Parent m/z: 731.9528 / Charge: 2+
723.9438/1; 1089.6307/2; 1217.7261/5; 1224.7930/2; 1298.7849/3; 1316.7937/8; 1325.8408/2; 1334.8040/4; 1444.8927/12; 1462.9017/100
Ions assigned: 1089.6307 -> b9, 1217.7261 -> b10, 1224.7930 -> y10, 1298.7849 -> b11-H2O, 1316.7937 -> b11, 1325.8408 -> y11, 1462.9017 -> prec
Peptide call: HTNNLRPKKKVK
How sure: fairly confident
Other candidates: nothing close
Mods: none; Elemental formula: C64H115N23O16; Theoretical neutral mass: 1461.8892 Da; Intensity explained: 87%; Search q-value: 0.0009; Protein match: Ubiquitin-ribosomal protein eL40 fusion protein (UBA52, P62987); Protein positions: 117-128; Taxon: Homo sapiens; Measured neutral mass: 1461.891 Da

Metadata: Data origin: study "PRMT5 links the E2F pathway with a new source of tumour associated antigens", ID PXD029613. Sample from Homo sapiens. There was no protease digestion in this experiment. The peptides were measured on Orbitrap Fusion Lumos.